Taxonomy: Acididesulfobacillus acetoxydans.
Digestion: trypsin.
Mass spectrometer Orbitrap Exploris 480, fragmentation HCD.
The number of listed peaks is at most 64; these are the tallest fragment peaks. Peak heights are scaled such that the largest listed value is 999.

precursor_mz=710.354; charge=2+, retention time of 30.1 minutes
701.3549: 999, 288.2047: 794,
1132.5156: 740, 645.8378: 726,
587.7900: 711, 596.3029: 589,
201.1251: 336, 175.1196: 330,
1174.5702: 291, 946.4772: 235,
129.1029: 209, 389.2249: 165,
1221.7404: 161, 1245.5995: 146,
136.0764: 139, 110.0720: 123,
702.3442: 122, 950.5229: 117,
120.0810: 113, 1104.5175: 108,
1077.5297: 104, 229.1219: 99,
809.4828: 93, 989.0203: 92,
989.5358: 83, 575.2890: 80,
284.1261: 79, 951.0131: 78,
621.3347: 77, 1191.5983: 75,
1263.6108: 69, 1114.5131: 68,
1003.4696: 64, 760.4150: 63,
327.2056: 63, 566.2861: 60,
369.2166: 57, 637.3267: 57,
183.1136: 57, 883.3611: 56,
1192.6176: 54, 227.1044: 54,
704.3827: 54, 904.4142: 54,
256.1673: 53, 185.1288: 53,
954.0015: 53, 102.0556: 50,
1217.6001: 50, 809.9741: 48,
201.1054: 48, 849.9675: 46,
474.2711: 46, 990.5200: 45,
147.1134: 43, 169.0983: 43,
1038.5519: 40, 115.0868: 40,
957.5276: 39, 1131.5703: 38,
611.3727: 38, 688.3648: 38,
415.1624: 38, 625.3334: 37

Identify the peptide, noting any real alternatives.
{"EVPMGERFGELR": "fairly confident, 90%"}

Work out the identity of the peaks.
prec-H2O++ = 701.3549, y2+ = 288.2047, b10+ = 1132.5156, y11++ = 645.8378, y10-NH3++ = 587.7900, y10++ = 596.3029, a2+ = 201.1251, y1+ = 175.1196, y10-NH3+ = 1174.5702, y8-NH3+ = 946.4772, y6++ = 389.2249, b11+ = 1245.5995, Imm-F = 120.0810, a10+ = 1104.5175, y9-NH3+ = 1077.5297, b2+ = 229.1219, y5+ = 621.3347, y10+ = 1191.5983, b10-H2O+ = 1114.5131, b9+ = 1003.4696, y6-NH3+ = 760.4150, y11-NH3++ = 637.3267, a1+ = 102.0556, a11+ = 1217.6001, y4+ = 474.2711

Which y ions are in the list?
y1, y2, y4, y5, y6, y10 and y11.